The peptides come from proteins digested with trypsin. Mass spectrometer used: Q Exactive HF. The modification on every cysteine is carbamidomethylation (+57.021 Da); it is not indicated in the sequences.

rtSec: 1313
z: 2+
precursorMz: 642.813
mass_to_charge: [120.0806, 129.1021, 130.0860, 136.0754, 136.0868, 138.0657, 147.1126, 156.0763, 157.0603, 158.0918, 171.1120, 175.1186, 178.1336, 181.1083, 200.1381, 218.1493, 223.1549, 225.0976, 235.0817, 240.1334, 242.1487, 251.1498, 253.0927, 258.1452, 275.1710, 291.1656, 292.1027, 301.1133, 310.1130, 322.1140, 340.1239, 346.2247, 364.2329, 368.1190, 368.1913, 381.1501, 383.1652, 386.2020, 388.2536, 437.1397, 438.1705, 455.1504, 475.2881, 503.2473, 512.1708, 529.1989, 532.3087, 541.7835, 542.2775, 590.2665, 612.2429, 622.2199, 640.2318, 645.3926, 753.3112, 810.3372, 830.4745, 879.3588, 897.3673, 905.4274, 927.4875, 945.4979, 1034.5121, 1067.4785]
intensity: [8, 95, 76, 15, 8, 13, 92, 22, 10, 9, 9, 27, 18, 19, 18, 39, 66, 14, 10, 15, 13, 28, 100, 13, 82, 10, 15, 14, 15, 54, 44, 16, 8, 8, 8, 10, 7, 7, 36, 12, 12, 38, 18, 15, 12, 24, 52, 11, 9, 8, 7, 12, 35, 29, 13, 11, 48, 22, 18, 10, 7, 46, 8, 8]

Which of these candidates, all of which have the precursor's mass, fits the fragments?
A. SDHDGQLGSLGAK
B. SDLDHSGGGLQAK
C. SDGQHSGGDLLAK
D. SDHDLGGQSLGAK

SDHDGQLGSLGAK, candidate A. b and y ions matched in the spectrum: 18 for A, 4 for B, 5 for C and 13 for D.

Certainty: high
Fragment matches: 129.1021 [y1-H2O] | 130.0860 [y1-NH3] | 147.1126 [y1] | 171.1120 [int LG] | 200.1381 [y2-H2O] | 218.1493 [y2] | 225.0976 [int DH-CO] | 242.1487 [int QL] | 253.0927 [int DH] | 258.1452 [y3-NH3] | 275.1710 [y3] | 301.1133 [int DGQ] | 310.1130 [int HDG] | 322.1140 [b3-H2O] | 340.1239 [b3] | 368.1190 [int DHD] | 386.2020 [int QLGS] | 388.2536 [y4] | 437.1397 [b4-H2O] | 438.1705 [int HDGQ] | 455.1504 [b4] | 475.2881 [y5] | 512.1708 [b5] | 532.3087 [y6] | 541.7835 [y11 2+] | 622.2199 [b6-H2O] | 640.2318 [b6] | 645.3926 [y7] | 753.3112 [b7] | 810.3372 [b8] | 830.4745 [y9] | 879.3588 [b9-H2O] | 897.3673 [b9] | 927.4875 [y10-H2O] | 945.4979 [y10] | 1067.4785 [b11]